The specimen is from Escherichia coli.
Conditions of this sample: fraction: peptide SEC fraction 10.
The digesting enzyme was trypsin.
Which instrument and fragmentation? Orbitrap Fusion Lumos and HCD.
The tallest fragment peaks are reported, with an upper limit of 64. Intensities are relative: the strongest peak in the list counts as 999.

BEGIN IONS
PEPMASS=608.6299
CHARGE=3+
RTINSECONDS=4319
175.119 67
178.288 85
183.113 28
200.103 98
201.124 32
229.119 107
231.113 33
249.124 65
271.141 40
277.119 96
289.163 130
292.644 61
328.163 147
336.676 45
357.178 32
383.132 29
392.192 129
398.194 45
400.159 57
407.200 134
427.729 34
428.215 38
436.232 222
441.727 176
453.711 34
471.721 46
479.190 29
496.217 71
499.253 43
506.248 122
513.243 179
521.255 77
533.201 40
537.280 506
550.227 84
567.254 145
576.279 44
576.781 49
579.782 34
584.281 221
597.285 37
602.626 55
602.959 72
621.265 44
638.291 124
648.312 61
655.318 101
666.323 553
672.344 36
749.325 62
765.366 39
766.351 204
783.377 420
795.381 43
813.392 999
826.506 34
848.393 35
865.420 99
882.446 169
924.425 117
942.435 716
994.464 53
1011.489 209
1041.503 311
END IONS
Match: NGNNLAAQVEFETFNR [confident]
PTMs: none
Calculated monoisotopic mass: 1822.8598 Da
Mass error: +4.4 ppm
Explained intensity: 84%
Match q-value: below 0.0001
Precursor neutral mass: 1822.868 Da
Residues whose order the peaks leave open: N1-N4
Ion assignments:
ion	m/z
y1 +R	175.119
y2 +N	289.163
y3 +F	436.232
y4 +T	537.280
y5 +E	666.323
y6 +F	813.392
y6^2	407.200
y7 +E	942.435
y7^2	471.721
y8 +V	1041.503
y8^2	521.255
b4	400.159
b5 +L	513.243
b6 +A	584.281
b7 +A	655.318
b8 +Q	783.377
b9 +V	882.446
b10 +E	1011.489
y5-18	648.312
y6-18	795.381
y6-18^2	398.194
y7-18	924.425
y9-18^2	576.279
b4-17	383.132
b5-17	496.217
b6-17	567.254
b7-17	638.291
b8-18	765.366
b8-17	766.351
b9-17	865.420
b10-17	994.464
p-18^3	602.626
p-17^3	602.959
internal-AQ	200.103
internal-VE-28	201.124
internal-VE	229.119
internal-TF-18	231.113
internal-TF	249.124
internal-AAQ	271.141
internal-EF	277.119
internal-QVE	357.178
internal-AQVE	428.215
y9-18^2 M+1	576.781